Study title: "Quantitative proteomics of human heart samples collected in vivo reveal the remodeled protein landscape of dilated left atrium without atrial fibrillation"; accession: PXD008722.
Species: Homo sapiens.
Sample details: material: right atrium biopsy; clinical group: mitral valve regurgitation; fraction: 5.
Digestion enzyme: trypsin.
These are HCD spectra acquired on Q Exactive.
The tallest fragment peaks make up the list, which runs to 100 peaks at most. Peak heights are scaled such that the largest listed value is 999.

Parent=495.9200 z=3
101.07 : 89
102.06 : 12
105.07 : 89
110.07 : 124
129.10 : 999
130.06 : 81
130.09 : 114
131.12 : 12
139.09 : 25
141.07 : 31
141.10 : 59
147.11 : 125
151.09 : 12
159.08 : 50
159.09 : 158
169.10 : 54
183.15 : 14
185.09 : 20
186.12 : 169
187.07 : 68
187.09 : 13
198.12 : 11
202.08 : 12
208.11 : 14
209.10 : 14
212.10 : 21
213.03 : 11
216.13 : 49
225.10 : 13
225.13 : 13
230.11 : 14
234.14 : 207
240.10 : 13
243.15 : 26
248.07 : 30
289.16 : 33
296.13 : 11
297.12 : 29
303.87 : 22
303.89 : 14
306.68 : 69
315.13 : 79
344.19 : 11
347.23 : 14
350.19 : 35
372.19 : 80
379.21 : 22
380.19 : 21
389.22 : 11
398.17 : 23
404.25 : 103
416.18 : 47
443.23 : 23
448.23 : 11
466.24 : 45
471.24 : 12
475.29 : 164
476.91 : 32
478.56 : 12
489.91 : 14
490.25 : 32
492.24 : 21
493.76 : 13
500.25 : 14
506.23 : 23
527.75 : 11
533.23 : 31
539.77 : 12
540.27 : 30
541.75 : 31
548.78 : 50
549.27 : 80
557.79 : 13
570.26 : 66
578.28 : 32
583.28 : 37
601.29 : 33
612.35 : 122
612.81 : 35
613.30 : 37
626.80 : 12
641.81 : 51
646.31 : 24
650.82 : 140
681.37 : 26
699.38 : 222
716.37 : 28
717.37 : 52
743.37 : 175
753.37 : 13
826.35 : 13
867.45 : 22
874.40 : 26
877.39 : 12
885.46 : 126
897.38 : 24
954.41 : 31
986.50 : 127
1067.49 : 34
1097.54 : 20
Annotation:
* 147.11 = y1
* 234.14 = y2
* 347.23 = y3
* 404.25 = y4
* 475.29 = y5
* 612.35 = y6
* 306.68 = y6++
* 699.38 = y7
* 350.19 = y7++
* 885.46 = y8
* 443.23 = y8++
* 986.50 = y9
* 493.76 = y9++
* 557.79 = y10++
* 650.82 = y12++
* 476.91 = y13+++
* 186.12 = b2
* 243.15 = b3
* 372.19 = b4
* 500.25 = b5
* 601.29 = b6
* 874.40 = b8
* 506.23 = b9++
* 541.75 = b10++
* 570.26 = b11++
* 626.80 = b12++
* 129.10 = y1-H2O
* 130.09 = y1-NH3
* 216.13 = y2-H2O
* 681.37 = y7-H2O
* 867.45 = y8-H2O
* 1097.54 = y10-NH3
* 548.78 = y10-H2O++
* 549.27 = y10-NH3++
* 613.30 = y11-H2O++
* 641.81 = y12-H2O++
* 169.10 = b2-NH3
* 225.13 = b3-H2O
* 583.28 = b6-H2O
* 344.19 = a4
* 489.91 = parent-H2O+++
* 159.08 = internal GE-CO
* 187.07 = internal GE
* 209.10 = internal HA
* 212.10 = internal QT-H2O
* 225.10 = internal SH
* 230.11 = internal QT
* 296.13 = internal SHA
* 297.12 = internal GEQ-H2O
* 315.13 = internal GEQ
* 379.21 = internal HAGI
* 416.18 = internal GEQT
* 101.07 = imm Q
* 102.06 = imm E
* 110.07 = imm H
* 159.09 = imm W
Ranking: {"GKGEQTWSHAGISK": "high, 99%"}
Theoretical neutral mass: 1484.7372 Da
Precursor mass error: +0.7 ppm
Matched intensity: 78%
Cleavages seen: 13 of 13
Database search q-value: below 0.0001
Protein: Titin (TTN, Q8WZ42)
Protein positions: 28430-28443
Organism: Homo sapiens
Neutral mass: 1484.738 Da